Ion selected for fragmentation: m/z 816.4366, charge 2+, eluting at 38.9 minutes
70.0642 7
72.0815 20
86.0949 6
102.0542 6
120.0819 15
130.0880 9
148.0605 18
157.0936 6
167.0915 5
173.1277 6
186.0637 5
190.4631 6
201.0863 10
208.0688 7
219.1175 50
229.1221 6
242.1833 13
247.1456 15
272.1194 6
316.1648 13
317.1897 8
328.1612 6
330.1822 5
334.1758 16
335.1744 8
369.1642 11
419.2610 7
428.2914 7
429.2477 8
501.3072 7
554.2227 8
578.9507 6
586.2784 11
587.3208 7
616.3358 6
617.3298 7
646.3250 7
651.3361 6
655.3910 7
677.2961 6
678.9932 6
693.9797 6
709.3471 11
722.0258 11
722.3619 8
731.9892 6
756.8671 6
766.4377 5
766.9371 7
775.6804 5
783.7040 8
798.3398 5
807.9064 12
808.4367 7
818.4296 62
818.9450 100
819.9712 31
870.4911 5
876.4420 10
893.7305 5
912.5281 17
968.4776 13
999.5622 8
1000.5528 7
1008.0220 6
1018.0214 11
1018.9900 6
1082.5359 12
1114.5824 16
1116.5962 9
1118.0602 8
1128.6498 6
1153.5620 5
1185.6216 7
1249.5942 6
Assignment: FVSLADSPNTVAIAAR, 0.99
Theoretical neutral mass: 1630.8679 Da | Share of listed intensity explained: 19% | Bond coverage: 8 of 15 | Organism: Pseudomonas taiwanensis | Neutral mass: 1630.859 Da
Ions assigned: 317.19 is y3+, 501.31 is y5+, 912.53 is y9+, 999.56 is y10+, 1114.58 is y11+, 1185.62 is y12+, 247.15 is b2+, 334.18 is b3+, 316.16 is b3-H2O+, 429.25 is b4-H2O+, 70.06 is imm P, 72.08 is imm V, 86.09 is imm L/I, 120.08 is imm F

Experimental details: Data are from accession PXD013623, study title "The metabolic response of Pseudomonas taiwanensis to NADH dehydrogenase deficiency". Organism: Pseudomonas taiwanensis. Sample details: strain: VLB120; material: cells. Proteins were subjected to digestion with trypsin. Data acquired on 6550 iFunnel Q-TOF LC/MS.